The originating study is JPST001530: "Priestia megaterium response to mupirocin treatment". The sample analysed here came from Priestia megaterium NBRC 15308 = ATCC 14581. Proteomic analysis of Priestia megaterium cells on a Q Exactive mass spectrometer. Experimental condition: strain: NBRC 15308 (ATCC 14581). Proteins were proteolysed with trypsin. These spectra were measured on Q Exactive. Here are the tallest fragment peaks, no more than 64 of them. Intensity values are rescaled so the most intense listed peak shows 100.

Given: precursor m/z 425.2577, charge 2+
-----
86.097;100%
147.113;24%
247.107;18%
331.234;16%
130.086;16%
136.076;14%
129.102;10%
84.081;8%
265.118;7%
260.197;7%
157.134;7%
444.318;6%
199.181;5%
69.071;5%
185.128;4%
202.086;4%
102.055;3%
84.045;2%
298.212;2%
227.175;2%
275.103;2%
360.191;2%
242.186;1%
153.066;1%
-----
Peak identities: y1+ +K = 147.113, y2+ +I = 260.197, y3+ +A = 331.234, y4+ +I = 444.318, y1-H2O+ = 129.102, y1-NH3+ = 130.086, y2-H2O+ = 242.186, b2-H2O+ = 275.103, a1+ = 102.055, a2+ = 265.118, internal IA-CO = 157.134, internal IA = 185.128, internal II-CO = 199.181, internal II = 227.175, internal IIA = 298.212, imm(E-H2O) = 84.045, imm(K-NH3) = 84.081, imm(L/I) = 86.097, imm(Y) = 136.076
Candidates:
- EYIIAIK, 0.70
- EYLIAIK, 0.30
Mass alone cannot separate the I and L versions.